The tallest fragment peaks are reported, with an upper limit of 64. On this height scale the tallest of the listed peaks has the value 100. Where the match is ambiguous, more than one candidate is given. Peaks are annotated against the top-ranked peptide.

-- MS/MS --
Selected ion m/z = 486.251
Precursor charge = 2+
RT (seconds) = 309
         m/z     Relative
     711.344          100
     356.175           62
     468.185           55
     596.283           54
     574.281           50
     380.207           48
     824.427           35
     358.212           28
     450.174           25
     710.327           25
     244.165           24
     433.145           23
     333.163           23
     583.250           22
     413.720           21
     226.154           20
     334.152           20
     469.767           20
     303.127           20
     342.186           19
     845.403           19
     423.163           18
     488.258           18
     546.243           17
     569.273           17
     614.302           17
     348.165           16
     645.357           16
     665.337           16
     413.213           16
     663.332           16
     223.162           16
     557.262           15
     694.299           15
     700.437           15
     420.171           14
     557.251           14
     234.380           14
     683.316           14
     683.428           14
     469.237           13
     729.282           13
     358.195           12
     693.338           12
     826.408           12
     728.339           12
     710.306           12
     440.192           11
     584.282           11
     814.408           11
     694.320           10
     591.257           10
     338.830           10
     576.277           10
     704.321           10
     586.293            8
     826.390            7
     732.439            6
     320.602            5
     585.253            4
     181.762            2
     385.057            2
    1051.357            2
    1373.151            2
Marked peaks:
244.165 → y2+
358.212 → y3+
574.281 → y5+
711.344 → y6+
356.175 → y6++
824.427 → y7+
614.302 → b5+
728.339 → b6+
226.154 → y2-H2O+
469.237 → y4-H2O+
557.251 → y5-NH3+
693.338 → y6-H2O+
694.320 → y6-NH3+
380.207 → b3-H2O+
596.283 → b5-H2O+
710.327 → b6-H2O+
468.185 → internal-HSEN
Suggested sequence: FLHSENPK 95%
Modifications: none
Chemical formula: C44H66N12O13
Calculated mass: 970.4872 Da
Share of listed intensity explained: 47%
Bonds covered: 5 of 7
Observed mass: 970.487 Da
Order not fixed by the main ion series: S4-E5, P7-K8

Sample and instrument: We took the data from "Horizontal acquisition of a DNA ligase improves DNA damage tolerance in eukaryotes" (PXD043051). Species sampled: Adineta vaga. Sample details: material: whole animal soluble protein extract. Proteins were digested with trypsin. Mass spectrometer used: timsTOF Pro.